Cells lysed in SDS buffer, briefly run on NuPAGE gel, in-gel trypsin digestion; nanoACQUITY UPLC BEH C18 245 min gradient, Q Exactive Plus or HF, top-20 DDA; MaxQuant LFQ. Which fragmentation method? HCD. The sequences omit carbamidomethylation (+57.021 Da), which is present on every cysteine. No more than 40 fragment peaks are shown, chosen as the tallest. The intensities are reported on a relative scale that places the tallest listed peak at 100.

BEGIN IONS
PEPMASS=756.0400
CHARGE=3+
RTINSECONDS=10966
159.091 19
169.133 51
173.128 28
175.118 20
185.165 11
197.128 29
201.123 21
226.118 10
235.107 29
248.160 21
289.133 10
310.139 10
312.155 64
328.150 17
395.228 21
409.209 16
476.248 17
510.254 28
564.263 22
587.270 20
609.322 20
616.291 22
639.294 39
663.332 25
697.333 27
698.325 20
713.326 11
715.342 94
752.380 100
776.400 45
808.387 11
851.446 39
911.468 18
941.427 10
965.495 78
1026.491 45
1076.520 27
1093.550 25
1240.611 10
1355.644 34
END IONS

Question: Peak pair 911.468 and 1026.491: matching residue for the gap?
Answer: The gap comes to 115.023. The residue that fits is aspartate (D), residue mass 115.027.

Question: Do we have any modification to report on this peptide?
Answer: None.

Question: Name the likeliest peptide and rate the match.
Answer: CKPETVPVDFQNVLEDFTK
How sure: 0.99

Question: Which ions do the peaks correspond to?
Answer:
y2+ 248.160
y3+ 395.228
y4+ 510.254
y5+ 639.294
y6+ 752.380
y7+ 851.446
y8+ 965.495
y9+ 1093.550
y10+ 1240.611
y11+ 1355.644
b2+ 289.133
b6+ 715.342
b8+ 911.468
b9+ 1026.491
y9-NH3+ 1076.520
b6-H2O+ 697.333
VP-CO internal 169.133
TV-CO internal 173.128
VP internal 197.128
TV internal 201.123
PET-H2O internal 310.139
PVD internal 312.155
PET internal 328.150

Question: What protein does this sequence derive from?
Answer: Polyamine-transporting ATPase 13A3 (ATP13A3, Q9H7F0), residues 662 to 680.

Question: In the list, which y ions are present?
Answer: y2, y3, y4, y5, y6, y7, y8, y9, y10 and y11.

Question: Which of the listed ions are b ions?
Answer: b2, b6, b8 and b9.

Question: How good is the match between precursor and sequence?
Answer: That is an error of -0.2 ppm, since the calculated m/z is 756.0402.